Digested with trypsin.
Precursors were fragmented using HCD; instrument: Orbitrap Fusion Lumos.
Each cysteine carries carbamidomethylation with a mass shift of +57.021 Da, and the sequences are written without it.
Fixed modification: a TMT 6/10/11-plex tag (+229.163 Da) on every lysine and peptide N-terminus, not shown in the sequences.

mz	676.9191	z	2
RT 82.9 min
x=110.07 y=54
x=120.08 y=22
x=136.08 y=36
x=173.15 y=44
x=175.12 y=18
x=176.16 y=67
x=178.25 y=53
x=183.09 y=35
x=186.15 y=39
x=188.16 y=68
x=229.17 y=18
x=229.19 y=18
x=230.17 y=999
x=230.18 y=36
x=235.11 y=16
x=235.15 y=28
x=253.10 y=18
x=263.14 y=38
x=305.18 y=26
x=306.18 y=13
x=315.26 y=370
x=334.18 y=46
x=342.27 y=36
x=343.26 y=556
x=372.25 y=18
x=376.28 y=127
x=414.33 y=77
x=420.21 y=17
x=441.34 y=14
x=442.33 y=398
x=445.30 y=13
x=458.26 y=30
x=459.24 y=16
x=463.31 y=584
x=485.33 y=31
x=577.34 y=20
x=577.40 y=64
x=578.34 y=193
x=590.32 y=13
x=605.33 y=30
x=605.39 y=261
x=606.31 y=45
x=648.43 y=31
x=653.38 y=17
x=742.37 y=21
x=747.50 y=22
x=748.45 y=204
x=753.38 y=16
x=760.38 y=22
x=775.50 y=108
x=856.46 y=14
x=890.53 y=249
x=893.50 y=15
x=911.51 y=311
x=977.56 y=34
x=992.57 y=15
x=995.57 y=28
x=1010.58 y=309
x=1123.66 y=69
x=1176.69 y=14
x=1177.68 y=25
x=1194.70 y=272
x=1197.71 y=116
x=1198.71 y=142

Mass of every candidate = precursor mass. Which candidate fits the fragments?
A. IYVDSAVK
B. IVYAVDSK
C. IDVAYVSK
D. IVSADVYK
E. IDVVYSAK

Option B: IVYAVDSK.

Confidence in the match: 0.99
Labelled peaks:
376.28: y1+
463.31: y2+
578.34: y3+
748.45: y5+
911.51: y6+
1010.58: y7+
343.26: b1+
442.33: b2+
605.39: b3+
775.50: b5+
890.53: b6+
977.56: b7+
445.30: y2-H2O+
893.50: y6-H2O+
992.57: y7-H2O+
315.26: a1+
414.33: a2+
577.40: a3+
747.50: a5+
235.11: int(YA)
235.15: int(VY-CO)
263.14: int(VY)
334.18: int(VYA)
136.08: immonium Y
230.17: cleaved tag